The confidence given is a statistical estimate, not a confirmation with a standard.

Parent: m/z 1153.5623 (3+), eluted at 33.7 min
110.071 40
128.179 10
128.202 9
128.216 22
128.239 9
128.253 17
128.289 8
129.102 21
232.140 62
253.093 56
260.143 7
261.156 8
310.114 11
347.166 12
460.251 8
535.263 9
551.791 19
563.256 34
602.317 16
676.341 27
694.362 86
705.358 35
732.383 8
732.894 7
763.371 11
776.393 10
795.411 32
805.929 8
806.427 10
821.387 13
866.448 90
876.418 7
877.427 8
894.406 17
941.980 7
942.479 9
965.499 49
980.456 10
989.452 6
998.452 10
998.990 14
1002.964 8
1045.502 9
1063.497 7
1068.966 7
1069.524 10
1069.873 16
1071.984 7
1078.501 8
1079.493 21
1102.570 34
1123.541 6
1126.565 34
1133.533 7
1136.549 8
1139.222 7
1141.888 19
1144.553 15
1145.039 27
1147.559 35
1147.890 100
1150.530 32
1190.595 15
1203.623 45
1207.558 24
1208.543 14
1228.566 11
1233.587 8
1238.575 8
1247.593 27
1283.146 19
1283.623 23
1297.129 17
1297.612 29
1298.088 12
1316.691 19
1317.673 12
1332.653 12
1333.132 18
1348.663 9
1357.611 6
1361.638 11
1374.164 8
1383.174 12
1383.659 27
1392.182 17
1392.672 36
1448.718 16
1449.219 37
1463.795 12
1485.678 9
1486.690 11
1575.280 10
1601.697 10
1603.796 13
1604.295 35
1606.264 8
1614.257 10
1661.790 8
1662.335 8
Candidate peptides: {"HDGPGVLSMANAGPGTNGSQFFITHVATPHLDGR": "99%"}
Mods: none
Monoisotopic mass: 3457.6586 Da
Error: +1.9 ppm
Explained intensity: 70%
Cleavages seen: 24 of 33
Protein's organism: Akkermansia muciniphila
Residues the ladder does not order: H1-D2, P4-V6, A10-N11, P14-G15, G18-Q20, P29-H30, G33-R34
Assigned peaks: 232.140 y2 | 347.166 y3 | 460.251 y4 | 694.362 y6 | 795.411 y7 | 866.448 y8 | 965.499 y9 | 1102.570 y10 | 551.791 y10++ | 1203.623 y11 | 602.317 y11++ | 1316.691 y12 | 1463.795 y13 | 732.383 y13++ | 805.929 y14++ | 941.980 y17++ | 998.990 y18++ | 1126.565 y21++ | 1190.595 y23++ | 1283.146 y25++ | 1348.663 y26++ | 1392.182 y27++ | 1448.718 y28++ | 1575.280 y31++ | 1603.796 y32++ | 253.093 b2 | 310.114 b3 | 563.256 b6 | 676.341 b7 | 763.371 b8 | 894.406 b9 | 1079.493 b11 | 1150.530 b12 | 1207.558 b13 | 1361.638 b15 | 998.452 b21++ | 1071.984 b22++ | 1247.593 b25++ | 1297.129 b26++ | 1332.653 b27++ | 1383.174 b28++ | 1614.257 b32++ | 1069.524 y20-NH3++ | 1383.659 y27-NH3++ | 876.418 b9-H2O | 989.452 b21-H2O++ | 1238.575 b25-H2O++ | 1374.164 b28-H2O++ | 535.263 a6 | 1147.559 parent-H2O+++ | 1147.890 parent-NH3+++ | 110.071 imm. H | 806.427 y14++ iso1 | 942.479 y17++ iso1 | 1449.219 y28++ iso1 | 1604.295 y32++ iso1

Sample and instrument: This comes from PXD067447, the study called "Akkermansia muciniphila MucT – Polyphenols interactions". The sample originates from Akkermansia muciniphila ATCC BAA-835. The sample: strain: MucT (ATCC BAA-835); material: cells; medium: basal medium; treatment: vehicle control; time: 21 h. Enzyme used for proteolysis: trypsin. MS instrument: Orbitrap Exploris 480 | fragmentation: HCD.